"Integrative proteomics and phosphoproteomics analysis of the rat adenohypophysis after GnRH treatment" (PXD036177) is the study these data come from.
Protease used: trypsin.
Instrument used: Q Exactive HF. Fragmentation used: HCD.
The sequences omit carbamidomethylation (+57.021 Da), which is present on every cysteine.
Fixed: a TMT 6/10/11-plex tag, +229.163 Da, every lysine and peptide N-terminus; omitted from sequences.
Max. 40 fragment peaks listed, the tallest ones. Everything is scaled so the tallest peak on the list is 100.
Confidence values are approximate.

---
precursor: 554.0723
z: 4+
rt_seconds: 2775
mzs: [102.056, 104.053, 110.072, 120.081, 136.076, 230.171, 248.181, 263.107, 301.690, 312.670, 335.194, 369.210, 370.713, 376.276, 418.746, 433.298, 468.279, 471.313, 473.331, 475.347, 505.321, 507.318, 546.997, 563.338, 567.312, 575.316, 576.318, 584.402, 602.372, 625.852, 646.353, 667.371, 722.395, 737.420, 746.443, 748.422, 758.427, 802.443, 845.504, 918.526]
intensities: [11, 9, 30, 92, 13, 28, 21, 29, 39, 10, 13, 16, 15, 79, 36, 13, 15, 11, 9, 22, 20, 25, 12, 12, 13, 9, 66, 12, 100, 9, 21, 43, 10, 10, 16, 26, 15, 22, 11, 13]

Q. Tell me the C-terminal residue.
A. It is lysine (K).

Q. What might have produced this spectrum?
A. EAHGIVVTDVTFLPEK
Est. probability: 0.99
Competing matches: none

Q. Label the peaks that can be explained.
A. 102.056 [imm E]; 110.072 [imm H]; 120.081 [imm F]; 230.171 [intact tag]; 301.690 [y3 2+]; 312.670 [b4 2+]; 369.210 [b5 2+]; 376.276 [y1]; 418.746 [b6 2+]; 468.279 [b7 2+]; 505.321 [y2]; 567.312 [b3]; 576.318 [b9 2+]; 602.372 [y3]; 625.852 [b10 2+]; 667.371 [b11-H2O 2+]; 737.420 [b5]; 845.504 [y5-NH3]

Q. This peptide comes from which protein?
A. Guanine nucleotide-exchange factor SEC12 (Preb, Q9WTV0), residues 340 to 355.

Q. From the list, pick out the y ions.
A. y1, y2 and y3.

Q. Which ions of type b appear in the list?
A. b3, b4, b5, b6, b7, b9 and b10.